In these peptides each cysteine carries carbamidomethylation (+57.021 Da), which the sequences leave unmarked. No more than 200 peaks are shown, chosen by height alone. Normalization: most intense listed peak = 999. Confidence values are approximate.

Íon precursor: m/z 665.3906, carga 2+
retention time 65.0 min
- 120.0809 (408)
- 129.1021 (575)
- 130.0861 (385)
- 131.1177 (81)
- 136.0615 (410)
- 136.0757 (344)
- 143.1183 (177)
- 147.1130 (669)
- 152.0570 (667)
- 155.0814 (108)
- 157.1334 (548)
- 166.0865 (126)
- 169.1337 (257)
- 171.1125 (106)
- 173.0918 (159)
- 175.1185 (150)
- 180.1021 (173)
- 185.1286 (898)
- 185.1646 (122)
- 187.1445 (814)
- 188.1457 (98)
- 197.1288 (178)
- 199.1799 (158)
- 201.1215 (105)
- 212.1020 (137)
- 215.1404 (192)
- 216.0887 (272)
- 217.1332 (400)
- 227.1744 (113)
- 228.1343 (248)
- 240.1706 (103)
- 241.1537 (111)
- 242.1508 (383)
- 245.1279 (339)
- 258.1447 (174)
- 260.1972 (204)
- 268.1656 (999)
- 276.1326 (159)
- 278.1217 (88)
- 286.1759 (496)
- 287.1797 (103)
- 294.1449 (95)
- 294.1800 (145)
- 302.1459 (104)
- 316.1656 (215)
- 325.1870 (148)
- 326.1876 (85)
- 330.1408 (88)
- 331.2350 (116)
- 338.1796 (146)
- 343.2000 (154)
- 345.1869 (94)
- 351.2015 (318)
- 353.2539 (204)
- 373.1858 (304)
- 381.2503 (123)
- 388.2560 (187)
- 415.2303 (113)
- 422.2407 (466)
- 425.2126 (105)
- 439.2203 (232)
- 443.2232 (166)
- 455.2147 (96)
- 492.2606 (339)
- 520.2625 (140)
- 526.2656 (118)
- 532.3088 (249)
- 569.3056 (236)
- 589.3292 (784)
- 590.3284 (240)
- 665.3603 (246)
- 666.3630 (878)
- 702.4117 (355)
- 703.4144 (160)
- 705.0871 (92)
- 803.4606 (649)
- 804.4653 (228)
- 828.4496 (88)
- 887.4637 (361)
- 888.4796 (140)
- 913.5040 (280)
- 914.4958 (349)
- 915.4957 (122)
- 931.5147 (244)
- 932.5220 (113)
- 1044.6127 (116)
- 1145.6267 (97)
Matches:
  IATIQTLGGSGALK (confidence 99%)
Mods: none | Formula: C58H104N16O19 | Intensity explained: 44% | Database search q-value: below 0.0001 | Taxon: Proteus mirabilis | Observed mass: 1328.767 Da
Ion assignments:
147.1130	y1
260.1972	y2
331.2350	y3
388.2560	y4
532.3088	y6
589.3292	y7
702.4117	y8
803.4606	y9
931.5147	y10
1044.6127	y11
185.1286	b2
286.1759	b3
129.1021	y1-H2O
130.0861	y1-NH3
343.2000	y8-NH3²⁺
913.5040	y10-H2O
914.4958	y10-NH3
268.1656	b3-H2O
381.2503	b4-H2O
157.1334	a2
228.1343	internal-LGG
242.1508	internal-GAL
287.1797	b3 isotope
590.3284	y7 isotope
703.4144	y8 isotope
804.4653	y9 isotope
915.4957	y10-NH3 isotope
932.5220	y10 isotope

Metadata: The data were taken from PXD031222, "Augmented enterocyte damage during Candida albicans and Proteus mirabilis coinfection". Species in the dataset: Candida albicans and Proteus mirabilis HI4320. Conditions of this sample: strain: HI4320; medium: KBM cell culture medium; treatment: none (unconditioned medium); time: 5 h. For digestion, trypsin was used. Instrument: Q Exactive HF.